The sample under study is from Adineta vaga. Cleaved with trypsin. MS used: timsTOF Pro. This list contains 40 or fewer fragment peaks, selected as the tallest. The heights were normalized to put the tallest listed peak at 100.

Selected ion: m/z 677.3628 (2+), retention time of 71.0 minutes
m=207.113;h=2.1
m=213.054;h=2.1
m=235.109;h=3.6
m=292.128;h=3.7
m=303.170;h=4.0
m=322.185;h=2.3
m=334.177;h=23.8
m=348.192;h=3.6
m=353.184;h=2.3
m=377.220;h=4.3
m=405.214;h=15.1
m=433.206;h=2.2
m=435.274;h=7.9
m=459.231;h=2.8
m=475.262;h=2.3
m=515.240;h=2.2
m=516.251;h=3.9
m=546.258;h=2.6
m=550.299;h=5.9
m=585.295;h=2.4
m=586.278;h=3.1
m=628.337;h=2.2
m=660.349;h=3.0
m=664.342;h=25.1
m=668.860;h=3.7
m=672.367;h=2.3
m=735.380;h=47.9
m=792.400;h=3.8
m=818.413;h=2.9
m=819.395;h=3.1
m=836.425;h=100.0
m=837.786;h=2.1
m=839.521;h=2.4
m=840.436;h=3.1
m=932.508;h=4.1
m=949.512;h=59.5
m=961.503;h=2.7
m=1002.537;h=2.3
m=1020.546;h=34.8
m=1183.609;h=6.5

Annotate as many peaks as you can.
  322.19 y2+ +FR
  435.27 y3+ +I
  550.30 y4+ +D
  664.34 y5+ +N
  735.38 y6+ +A
  836.43 y7+ +T
  949.51 y8+ +L
  475.26 y8++
  1020.55 y9+ +A
  1183.61 y10+ +Y
  334.18 b3+ +GIY
  405.21 b4+ +A
  818.41 y7-H2O+
  819.40 y7-NH3+
  1002.54 y9-H2O+
  672.37 b7-H2O+
  377.22 a4+
  207.11 internal YA-CO
  235.11 internal YA
  348.19 internal IYA

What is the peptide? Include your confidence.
{"GIYALTANDIFR": 0.99}

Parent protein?
Kinesin-like protein (EDS130_LOCUS35656, A0A815KE28, Adineta ricciae), residues 347 to 358 (shared; other genes: 9).

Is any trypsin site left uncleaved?
The peptide contains none.